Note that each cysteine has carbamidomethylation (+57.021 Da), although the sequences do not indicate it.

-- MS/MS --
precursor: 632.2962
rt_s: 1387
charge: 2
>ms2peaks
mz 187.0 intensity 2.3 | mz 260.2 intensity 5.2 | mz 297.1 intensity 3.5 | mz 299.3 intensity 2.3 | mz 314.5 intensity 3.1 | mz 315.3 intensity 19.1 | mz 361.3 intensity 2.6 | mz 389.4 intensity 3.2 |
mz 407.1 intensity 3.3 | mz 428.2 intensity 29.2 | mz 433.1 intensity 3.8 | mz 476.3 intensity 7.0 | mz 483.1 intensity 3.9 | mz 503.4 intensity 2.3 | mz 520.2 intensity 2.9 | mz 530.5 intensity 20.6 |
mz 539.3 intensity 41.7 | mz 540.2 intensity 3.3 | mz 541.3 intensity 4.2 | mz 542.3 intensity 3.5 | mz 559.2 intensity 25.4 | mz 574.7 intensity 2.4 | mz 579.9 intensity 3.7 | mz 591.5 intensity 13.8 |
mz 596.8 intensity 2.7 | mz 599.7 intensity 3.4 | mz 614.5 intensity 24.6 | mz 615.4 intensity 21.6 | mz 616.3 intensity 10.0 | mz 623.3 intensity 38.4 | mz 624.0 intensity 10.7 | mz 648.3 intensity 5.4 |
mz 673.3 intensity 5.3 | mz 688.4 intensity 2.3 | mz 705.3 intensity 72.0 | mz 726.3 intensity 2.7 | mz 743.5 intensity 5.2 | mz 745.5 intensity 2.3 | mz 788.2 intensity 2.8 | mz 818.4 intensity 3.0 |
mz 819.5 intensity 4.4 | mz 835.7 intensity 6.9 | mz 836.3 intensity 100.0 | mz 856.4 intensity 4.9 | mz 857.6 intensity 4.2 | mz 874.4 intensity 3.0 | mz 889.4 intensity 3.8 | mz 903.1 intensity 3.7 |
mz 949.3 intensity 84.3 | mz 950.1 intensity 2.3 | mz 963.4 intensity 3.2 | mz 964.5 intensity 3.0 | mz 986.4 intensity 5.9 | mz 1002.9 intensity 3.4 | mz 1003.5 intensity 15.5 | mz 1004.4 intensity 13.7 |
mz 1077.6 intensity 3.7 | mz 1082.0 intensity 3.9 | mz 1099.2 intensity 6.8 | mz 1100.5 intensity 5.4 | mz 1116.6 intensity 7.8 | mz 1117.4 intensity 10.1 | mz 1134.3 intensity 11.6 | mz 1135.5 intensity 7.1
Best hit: DAQLMNDDTIK
Probability correct: 0.99
Theoretical neutral mass: 1262.5813 Da | Error: -2.7 ppm | Intensity explained: 69% | Bonds covered: 9 of 10 | Source protein: Molybdate ABC transporter substrate-binding protein (modA, A0A1F2PMD5) | Location: 102-112 | Stretches of unproven order: D1-A2
Peak annotations:
260.2  y2
361.3  y3
476.3  y4
591.5  y5
705.3  y6
836.3  y7
949.3  y8
1077.6  y9
539.3  y9++
187.0  b2
315.3  b3
428.2  b4
559.2  b5
673.3  b6
1004.4  b9
1117.4  b10
688.4  y6-NH3
818.4  y7-H2O
530.5  y9-H2O++
297.1  b3-H2O
541.3  b5-H2O
986.4  b9-H2O
623.3  precursor-H2O++
950.1  y8 isotope

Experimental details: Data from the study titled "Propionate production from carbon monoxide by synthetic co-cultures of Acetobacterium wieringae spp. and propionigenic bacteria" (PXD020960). The study's record names Acetobacterium wieringae and Anaerotignum neopropionicum DSM 3847. The protease used was trypsin. Fragmentation was carried out by CID, with LTQ Orbitrap as the instrument. The fragment scans are low resolution (about ±0.5 m/z).